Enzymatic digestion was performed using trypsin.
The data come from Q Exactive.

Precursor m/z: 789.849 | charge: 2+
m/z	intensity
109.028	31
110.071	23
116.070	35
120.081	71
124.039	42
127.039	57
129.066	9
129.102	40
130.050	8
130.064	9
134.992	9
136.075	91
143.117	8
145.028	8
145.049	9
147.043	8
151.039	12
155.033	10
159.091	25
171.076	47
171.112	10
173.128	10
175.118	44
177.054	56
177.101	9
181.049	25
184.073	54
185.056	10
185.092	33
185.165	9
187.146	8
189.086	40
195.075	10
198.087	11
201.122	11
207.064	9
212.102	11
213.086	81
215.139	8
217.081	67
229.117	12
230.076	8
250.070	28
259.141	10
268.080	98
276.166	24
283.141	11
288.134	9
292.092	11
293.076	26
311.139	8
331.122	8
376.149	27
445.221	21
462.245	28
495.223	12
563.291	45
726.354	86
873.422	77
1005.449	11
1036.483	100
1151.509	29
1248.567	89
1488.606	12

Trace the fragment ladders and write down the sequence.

Precursor record: m/z 789.849 | charge 2+ | neutral mass 1577.683 Da.

Reading the y ions from the C-terminus, with water plus a proton (19.018) as the start:
y1 175.118: +156.100 = R
y2 276.166: +101.048 = T
y3 462.245: +186.079 = W
y4 563.291: +101.046 = T
y5 726.354: +163.063 = Y
y6 873.422: +147.068 = F
y7 1036.483: +163.061 = Y
y8 1151.509: +115.026 = D
y9 1248.567: +97.058 = P
The whole peptide (MH+) lies 330.12 above the last y ion, matching residues left unassigned

From a start of one proton (1.007), the b ions read from the N-terminal end:
b2 217.081: +216.074 = a gap (could be C + L/I, or D + T, or E + S, in either order)
b3 331.122: +114.041 = N

Combined: [gap 216.074]NPDYFYTWTR. These steps give only the mass of each gap.

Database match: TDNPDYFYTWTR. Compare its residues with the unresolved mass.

216.074 Da is TD, whose residues add up to 216.075.
Peptide mass: 1577.679 Da (calculated).

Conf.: very strong
Assigned peaks:
imm. F 120.081
imm. Y 136.075
imm. W 159.091
y1 175.118
int. PD-28 185.092
a2 189.086
int. NP 212.102
int. PD 213.086
b2 217.081
int. DN 230.076
y2-17 259.141
y2 276.166
int. YF-28 283.141
int. TW 288.134
int. YF 311.139
b3 331.122
int. PDY 376.149
y3-17 445.221
y3 462.245
y4 563.291
y5 726.354
y6 873.422
y7 1036.483
y8 1151.509
y9 1248.567